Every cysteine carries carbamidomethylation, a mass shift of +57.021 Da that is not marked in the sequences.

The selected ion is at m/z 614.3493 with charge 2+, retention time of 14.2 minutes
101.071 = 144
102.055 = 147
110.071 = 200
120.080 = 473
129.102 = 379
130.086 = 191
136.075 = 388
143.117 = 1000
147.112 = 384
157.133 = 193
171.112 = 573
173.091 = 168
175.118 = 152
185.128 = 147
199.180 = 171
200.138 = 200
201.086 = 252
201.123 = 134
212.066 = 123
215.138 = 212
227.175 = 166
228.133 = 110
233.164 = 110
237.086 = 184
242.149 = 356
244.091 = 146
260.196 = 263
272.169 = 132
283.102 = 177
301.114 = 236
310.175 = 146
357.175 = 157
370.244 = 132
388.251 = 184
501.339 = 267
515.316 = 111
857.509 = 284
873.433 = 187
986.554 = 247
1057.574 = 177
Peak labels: y1 +K (147.112); y2 +L (260.196); y3 +Q (388.251); y4 +I (501.339); y7 +DQI (857.509); y8 +E (986.554); y9 +A (1057.574); b2 +GL (171.112); b3 +A (242.149); y1-H2O (129.102); y1-NH3 (130.086); y3-H2O (370.244); a2 (143.117); internal LA-CO (157.133); internal AE-CO (173.091); internal LA (185.128); internal II-CO (199.180); internal AE (201.086); internal II (227.175); internal DQ (244.091); internal DQI (357.175); Imm-Q (101.071); Imm-E (102.055)
Candidate sequences: {"GLAEDQIIQLK": 0.99}
Formula: C54H94N14O18 | Calculated mass: 1226.6871 Da | Precursor mass error: -2.4 ppm | Share of listed intensity explained: 65% | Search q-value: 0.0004 | Taxon: Dictyostelium discoideum | Neutral mass: 1226.684 Da | Order taken from the database: G1-L2, D5-I7

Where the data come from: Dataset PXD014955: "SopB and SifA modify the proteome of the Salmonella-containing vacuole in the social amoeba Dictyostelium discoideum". Organisms in this study: Dictyostelium discoideum and Salmonella enterica subsp. enterica serovar Typhimurium str. 14028S. The sample: fraction: gel slice 3. enzyme=trypsin. Mass spectrometer Q Exactive, fragmentation HCD.